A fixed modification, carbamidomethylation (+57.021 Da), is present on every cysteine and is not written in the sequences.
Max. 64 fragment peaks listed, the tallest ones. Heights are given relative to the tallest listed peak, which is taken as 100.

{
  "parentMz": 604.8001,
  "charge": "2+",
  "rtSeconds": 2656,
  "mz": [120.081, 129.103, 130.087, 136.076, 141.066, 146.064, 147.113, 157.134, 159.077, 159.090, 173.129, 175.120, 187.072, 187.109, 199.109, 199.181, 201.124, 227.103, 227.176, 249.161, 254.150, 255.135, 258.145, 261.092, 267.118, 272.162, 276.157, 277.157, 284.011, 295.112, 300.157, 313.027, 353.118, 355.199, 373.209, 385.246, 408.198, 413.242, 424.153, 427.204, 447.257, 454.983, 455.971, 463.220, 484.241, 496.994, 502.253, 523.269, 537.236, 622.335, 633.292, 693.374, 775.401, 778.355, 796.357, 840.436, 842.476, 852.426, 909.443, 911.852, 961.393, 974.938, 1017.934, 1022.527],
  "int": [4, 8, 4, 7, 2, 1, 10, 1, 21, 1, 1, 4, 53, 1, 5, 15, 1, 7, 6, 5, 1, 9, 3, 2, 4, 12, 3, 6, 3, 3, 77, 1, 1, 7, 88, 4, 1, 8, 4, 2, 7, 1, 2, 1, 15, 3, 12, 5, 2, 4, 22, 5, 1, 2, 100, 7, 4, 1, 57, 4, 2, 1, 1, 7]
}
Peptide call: DALIYMEPEK
Conf.: confident, 99%
Modifications: none | Formula: C54H85N11O18S | Monoisotopic mass: 1207.5795 Da | Mass error: +5.1 ppm | Backbone bonds with an ion: 8 of 9 | Protein: Leucine--tRNA ligase, cytoplasmic (LARS1, Q9P2J5) | Position in protein: 503-512 | Taxon: Homo sapiens | Measured neutral mass: 1207.586 Da | Residues whose order the peaks leave open: D1-A2
Ion assignments:
796.357: y6+
373.209: y3+
300.157: b3+
909.443: y7+
187.072: b2+
633.292: y5+
159.077: a2+
484.241: y4-H2O+
199.181: int(LI-CO)
272.162: a3+
502.253: y4+
147.113: y1+
129.103: y1-H2O+
413.242: b4+
227.103: int(EP)
1022.527: y8+
355.199: y3-H2O+
136.076: imm Y
227.176: int(LI)
277.157: int(IY)
249.161: int(IY-CO)
199.109: int(EP-CO)
130.087: y1-NH3+
267.118: int(YM-CO)
424.153: int(YME)
385.246: a4+
258.145: y2-H2O+
276.157: y2+
295.112: int(YM)
261.092: int(ME)
408.198: int(IYM)

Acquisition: Organism of origin: Homo sapiens. The experiment used HCD for fragmentation.